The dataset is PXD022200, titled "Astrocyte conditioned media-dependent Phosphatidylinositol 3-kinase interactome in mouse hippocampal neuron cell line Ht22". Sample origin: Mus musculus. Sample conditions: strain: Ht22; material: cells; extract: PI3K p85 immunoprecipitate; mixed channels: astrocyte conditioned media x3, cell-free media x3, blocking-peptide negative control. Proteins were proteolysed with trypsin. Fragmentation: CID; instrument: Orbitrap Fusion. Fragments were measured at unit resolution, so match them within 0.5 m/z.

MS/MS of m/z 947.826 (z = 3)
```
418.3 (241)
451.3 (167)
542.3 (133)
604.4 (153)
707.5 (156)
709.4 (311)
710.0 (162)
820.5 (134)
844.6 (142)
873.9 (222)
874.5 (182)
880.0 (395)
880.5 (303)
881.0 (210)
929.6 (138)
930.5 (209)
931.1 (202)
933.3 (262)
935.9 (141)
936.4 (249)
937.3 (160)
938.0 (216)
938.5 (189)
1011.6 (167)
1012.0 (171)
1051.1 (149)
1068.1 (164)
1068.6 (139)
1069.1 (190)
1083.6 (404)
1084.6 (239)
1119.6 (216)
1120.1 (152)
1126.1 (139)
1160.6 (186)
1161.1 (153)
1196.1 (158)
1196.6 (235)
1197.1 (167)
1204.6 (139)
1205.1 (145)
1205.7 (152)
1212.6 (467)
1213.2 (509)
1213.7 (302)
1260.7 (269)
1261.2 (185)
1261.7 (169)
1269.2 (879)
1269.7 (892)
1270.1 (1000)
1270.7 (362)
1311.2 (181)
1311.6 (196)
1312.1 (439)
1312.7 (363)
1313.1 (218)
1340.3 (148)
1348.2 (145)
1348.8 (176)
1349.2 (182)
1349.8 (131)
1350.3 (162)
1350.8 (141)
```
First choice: (itraq8)-LGEHNIDVLEGNEQFINAAK(itraq8) plus a sodium ion in place of a proton (+21.982 Da), site not determined
Assignment confidence: probable
Protein match: Trypsin (P00761) | Protein's organism: Sus scrofa | Precursor neutral mass: 2840.456 Da
Peak assignments: 451.3 y1, 707.5 y4, 820.5 y5, 709.4 y10++, 880.0 y13++, 1051.1 y16++, 1119.6 y17++, 1212.6 y19++, 418.3 b1, 604.4 b3, 1083.6 b7, 542.3 b7++, 873.9 b13++, 1011.6 b15++, 1068.1 b16++, 1160.6 b18++, 1196.1 b19++, 1084.6 b7 isotope